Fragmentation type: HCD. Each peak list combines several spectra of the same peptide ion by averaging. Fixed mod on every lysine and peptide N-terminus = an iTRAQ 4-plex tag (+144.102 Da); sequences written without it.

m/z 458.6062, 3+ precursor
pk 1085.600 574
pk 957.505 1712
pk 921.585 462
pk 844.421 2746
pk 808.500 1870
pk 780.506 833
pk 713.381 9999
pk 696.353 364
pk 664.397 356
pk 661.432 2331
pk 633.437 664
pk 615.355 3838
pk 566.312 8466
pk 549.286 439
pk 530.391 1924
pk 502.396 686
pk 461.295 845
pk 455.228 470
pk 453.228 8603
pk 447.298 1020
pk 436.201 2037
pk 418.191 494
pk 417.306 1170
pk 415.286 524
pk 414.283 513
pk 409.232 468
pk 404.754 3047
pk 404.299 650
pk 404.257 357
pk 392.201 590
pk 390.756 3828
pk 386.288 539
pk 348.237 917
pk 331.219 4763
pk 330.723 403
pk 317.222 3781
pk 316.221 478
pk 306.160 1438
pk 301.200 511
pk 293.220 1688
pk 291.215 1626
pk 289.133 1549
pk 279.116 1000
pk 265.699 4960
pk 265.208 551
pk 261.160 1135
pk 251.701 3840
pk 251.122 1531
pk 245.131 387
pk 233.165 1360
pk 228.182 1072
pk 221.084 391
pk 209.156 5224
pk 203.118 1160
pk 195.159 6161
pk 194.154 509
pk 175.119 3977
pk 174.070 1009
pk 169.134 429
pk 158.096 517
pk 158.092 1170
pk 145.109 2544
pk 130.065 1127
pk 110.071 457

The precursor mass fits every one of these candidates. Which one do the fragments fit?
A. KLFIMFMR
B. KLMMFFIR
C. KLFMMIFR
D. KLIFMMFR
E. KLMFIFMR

Candidate E: KLMFIFMR.

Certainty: very high, 99%
Fragment matches: 145.11 is whole tag, 158.09 is y1-NH3+, 175.12 is y1+, 209.16 is b1++, 233.17 is internal FI-CO, 245.13 is internal LM, 251.12 is internal MF-CO, 261.16 is internal FI, 265.70 is b2++, 279.12 is internal MF, 289.13 is y2-NH3+, 306.16 is y2+, 331.22 is b3++, 392.20 is internal LMF, 404.75 is b4++, 417.31 is b1+, 436.20 is y3-NH3+, 453.23 is y3+, 461.30 is b5++, 502.40 is a2+, 530.39 is b2+, 549.29 is y4-NH3+, 566.31 is y4+, 633.44 is a3+, 661.43 is b3+, 696.35 is y5-NH3+, 713.38 is y5+, 780.51 is a4+, 808.50 is b4+, 844.42 is y6+, 921.59 is b5+, 957.51 is y7+